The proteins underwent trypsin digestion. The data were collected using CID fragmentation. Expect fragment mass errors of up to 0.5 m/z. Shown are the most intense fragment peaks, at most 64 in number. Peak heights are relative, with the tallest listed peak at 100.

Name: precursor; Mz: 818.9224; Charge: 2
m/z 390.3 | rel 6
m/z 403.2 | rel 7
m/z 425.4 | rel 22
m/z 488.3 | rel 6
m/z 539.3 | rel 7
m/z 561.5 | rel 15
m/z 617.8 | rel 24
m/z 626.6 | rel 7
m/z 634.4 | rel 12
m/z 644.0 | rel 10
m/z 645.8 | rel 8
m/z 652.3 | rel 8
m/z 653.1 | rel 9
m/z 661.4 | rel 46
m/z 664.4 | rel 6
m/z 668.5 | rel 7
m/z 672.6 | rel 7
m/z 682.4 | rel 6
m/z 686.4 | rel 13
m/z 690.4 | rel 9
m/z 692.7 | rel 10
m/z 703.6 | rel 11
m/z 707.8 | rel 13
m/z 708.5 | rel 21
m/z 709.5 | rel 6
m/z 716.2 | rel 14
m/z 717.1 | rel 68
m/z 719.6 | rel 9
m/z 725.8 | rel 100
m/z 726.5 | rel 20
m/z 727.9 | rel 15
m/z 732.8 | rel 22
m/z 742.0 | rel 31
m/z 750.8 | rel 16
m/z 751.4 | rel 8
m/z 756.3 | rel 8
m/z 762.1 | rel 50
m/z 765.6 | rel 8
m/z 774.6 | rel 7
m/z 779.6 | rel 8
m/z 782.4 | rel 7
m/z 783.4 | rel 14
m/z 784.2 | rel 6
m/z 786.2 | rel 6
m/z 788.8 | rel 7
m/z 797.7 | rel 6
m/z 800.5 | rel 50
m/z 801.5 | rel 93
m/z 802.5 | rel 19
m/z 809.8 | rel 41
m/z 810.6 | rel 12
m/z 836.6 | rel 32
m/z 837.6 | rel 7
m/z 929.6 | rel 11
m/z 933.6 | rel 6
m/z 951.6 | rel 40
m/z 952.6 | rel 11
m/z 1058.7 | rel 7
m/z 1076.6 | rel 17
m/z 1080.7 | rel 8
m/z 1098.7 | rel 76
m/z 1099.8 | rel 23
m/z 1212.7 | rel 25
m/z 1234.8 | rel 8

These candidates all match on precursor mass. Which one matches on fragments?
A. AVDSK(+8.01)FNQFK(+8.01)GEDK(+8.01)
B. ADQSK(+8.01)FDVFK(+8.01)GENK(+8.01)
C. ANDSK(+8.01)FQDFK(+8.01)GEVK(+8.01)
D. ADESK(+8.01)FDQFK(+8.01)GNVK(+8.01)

D, peptide ADESK(+8.01)FDQFK(+8.01)GNVK(+8.01). Tally of matched b and y ions: 2 for A, 8 for B, 5 for C and 20 for D.

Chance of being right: 0.99
Peaks accounted for:
- y4, 425.4
- y5, 561.5
- y6, 708.5
- y7, 836.6
- y8, 951.6
- y9, 1098.7
- y10, 1234.8
- y11++, 661.4
- y12++, 725.8
- b4, 403.2
- b5, 539.3
- b6, 686.4
- b7, 801.5
- b8, 929.6
- b9, 1076.6
- b10, 1212.7
- b13++, 742.0
- y6-H2O, 690.4
- y8-H2O, 933.6
- y9-H2O, 1080.7
- b6-H2O, 668.5
- b7-H2O, 783.4
- b9-H2O, 1058.7
- p-H2O++, 809.8
- y6 isotope, 709.5
- b7 isotope, 802.5
- y7 isotope, 837.6
- y8 isotope, 952.6
- y9 isotope, 1099.8